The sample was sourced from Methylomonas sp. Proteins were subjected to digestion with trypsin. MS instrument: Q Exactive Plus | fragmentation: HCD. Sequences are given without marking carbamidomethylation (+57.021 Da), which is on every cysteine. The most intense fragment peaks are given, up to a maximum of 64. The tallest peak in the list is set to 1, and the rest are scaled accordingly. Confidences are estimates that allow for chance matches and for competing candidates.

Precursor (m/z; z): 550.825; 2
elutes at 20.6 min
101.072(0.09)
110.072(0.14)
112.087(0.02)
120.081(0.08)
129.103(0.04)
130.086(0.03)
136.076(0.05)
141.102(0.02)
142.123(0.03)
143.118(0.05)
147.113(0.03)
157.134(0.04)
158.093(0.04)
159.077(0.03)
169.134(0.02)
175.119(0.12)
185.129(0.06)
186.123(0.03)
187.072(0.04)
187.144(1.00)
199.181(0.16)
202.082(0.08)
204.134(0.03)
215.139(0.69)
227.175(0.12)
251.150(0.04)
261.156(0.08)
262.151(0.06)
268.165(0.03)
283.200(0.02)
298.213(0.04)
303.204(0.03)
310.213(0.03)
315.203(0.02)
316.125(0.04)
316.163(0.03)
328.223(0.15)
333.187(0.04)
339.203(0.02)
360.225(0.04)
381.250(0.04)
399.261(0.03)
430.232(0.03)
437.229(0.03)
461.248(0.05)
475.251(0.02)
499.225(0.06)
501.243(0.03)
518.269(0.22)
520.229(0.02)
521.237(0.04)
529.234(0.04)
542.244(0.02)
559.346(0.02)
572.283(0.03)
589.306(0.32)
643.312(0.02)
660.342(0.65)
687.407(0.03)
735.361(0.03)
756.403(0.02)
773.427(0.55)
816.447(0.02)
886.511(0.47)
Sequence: TIILAAGQGTR
How sure: 0.99
Modifications: none
Assignments: a2 at 187.14; b2 at 215.14; y7 at 660.34; y8 at 773.43; y9 at 886.51; y6 at 589.31; y5 at 518.27; int(II-CO) at 199.18; b3 at 328.22; y1 at 175.12; int(II) at 227.18; Q immonium at 101.07; int(LA) at 185.13; y4 at 461.25; y1-NH3 at 158.09; int(ILA) at 298.21; int(LA-CO) at 157.13; y3 at 333.19; y3-NH3 at 316.16; int(GT) at 159.08; b3-H2O at 310.21; y6-NH3 at 572.28; y5-NH3 at 501.24; y7-NH3 at 643.31; R-NH3 immonium at 112.09; y8-NH3 at 756.40